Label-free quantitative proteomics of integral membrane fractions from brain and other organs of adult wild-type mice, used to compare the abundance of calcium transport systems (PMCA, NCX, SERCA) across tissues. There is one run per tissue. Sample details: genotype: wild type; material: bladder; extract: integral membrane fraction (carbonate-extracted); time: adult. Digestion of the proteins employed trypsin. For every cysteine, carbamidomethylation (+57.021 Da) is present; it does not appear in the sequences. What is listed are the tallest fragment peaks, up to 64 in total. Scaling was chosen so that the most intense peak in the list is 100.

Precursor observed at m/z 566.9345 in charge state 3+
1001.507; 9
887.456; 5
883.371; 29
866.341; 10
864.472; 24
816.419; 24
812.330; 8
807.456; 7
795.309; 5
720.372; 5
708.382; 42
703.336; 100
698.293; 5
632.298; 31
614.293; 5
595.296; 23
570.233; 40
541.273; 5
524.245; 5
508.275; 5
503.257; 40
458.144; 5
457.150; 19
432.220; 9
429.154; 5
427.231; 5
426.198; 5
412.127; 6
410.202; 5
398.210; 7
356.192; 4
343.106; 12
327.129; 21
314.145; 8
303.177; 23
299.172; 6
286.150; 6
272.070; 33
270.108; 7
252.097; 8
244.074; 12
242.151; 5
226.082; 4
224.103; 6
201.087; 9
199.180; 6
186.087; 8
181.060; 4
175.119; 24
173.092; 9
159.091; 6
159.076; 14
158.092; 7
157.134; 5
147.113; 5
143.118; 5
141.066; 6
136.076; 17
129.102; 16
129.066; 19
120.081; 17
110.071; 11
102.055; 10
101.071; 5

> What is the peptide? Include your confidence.
(-17.03)-QCANLQNAIAEAEQR (confident)

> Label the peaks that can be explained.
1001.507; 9 [y9]
887.456; 5 [y8]
883.371; 29 [b8]
866.341; 10 [b8-17]
864.472; 24 [n/a]
816.419; 24 [y7]
812.330; 8 [b7]
807.456; 7 [n/a]
795.309; 5 [b7-17]
720.372; 5 [n/a]
708.382; 42 [n/a]
703.336; 100 [y6]
698.293; 5 [b6]
632.298; 31 [y5]
614.293; 5 [y5-18]
595.296; 23 [n/a]
570.233; 40 [b5]
541.273; 5 [n/a]
524.245; 5 [n/a]
508.275; 5 [n/a]
503.257; 40 [y4]
458.144; 5 [n/a]
457.150; 19 [b4]
432.220; 9 [y3]
429.154; 5 [a4]
427.231; 5 [internal ANLQ]
426.198; 5 [n/a]
412.127; 6 [n/a]
410.202; 5 [n/a]
398.210; 7 [n/a]
356.192; 4 [internal NLQ]
343.106; 12 [b3]
327.129; 21 [n/a]
314.145; 8 [internal QNA]
303.177; 23 [y2]
299.172; 6 [internal ANL]
286.150; 6 [y2-17]
272.070; 33 [b2]
270.108; 7 [n/a]
252.097; 8 [n/a]
244.074; 12 [a2]
242.151; 5 [internal LQ]
226.082; 4 [n/a]
224.103; 6 [n/a]
201.087; 9 [internal AE]
199.180; 6 [n/a]
186.087; 8 [internal AN]
181.060; 4 [n/a]
175.119; 24 [y1]
173.092; 9 [internal AE-28]
159.091; 6 [n/a]
159.076; 14 [n/a]
158.092; 7 [y1-17]
157.134; 5 [n/a]
147.113; 5 [n/a]
143.118; 5 [n/a]
141.066; 6 [n/a]
136.076; 17 [n/a]
129.102; 16 [n/a]
129.066; 19 [n/a]
120.081; 17 [n/a]
110.071; 11 [n/a]
102.055; 10 [imm E]
101.071; 5 [imm Q]

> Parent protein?
Keratin, type II cytoskeletal 5 (Krt5, Q922U2), residues 400 to 414.

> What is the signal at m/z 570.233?
At m/z 570.233: b5, corresponding to the first 5 residues (QCANL), charge 1+.